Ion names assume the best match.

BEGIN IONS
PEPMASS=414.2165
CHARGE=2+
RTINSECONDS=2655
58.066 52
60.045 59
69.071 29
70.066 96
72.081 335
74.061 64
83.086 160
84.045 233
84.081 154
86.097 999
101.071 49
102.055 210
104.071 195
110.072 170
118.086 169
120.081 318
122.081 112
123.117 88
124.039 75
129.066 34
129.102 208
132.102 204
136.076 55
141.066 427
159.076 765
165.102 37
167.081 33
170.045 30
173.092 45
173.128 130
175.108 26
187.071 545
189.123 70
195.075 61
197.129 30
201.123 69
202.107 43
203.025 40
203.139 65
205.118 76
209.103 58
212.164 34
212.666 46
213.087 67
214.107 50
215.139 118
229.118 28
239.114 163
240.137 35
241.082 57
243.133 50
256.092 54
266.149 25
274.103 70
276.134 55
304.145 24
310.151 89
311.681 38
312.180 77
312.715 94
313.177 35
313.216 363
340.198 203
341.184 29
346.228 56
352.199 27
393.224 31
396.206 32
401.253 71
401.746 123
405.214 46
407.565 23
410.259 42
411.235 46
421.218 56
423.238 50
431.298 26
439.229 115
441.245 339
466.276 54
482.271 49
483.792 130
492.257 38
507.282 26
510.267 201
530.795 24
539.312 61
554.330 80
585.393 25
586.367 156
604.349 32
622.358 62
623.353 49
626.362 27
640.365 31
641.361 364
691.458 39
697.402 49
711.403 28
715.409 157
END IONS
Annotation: {"132.102": "y1 +L", "203.139": "y2 +A", "340.198": "y3 +H", "441.245": "y4 +T", "554.330": "y5 +I", "641.361": "y6 +S", "187.071": "b2 +GE", "274.103": "b3 +S", "423.238": "y4-H2O", "623.353": "y6-H2O", "312.180": "y6-H2O(2+)", "256.092": "b3-H2O", "304.145": "b6-H2O(2+)", "159.076": "a2", "405.214": "precursor-H2O(2+)", "310.151": "internal THA", "352.199": "internal ITH", "439.229": "internal SITH", "60.045": "imm. S", "74.061": "imm. T", "84.045": "imm. E-H2O", "86.097": "imm. L/I", "102.055": "imm. E", "110.072": "imm. H"}
What it could be:
* GESITHAL (confidence 99%)
Formula: C35H58N10O13
Theoretical neutral mass: 826.4185 Da
Precursor error: -0.0 ppm
Explained intensity: 44%
Cleavages seen: 6 of 7
Protein: Adenylyl cyclase-associated protein 1 (CAP1, Q01518)
Organism: Homo sapiens

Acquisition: Taxon: Homo sapiens. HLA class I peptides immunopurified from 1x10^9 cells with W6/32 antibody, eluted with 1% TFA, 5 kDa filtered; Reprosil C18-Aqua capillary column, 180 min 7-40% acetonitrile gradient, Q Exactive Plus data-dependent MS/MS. Recorded for this sample: strain: HMy2.C1R transfected with HLA-B*40:02; material: B lymphoblastoid cells; extract: HLA class I-bound peptides (W6/32 immunoaffinity, acid elution). Measurement was carried out with no protease digestion. Fragmentation: HCD.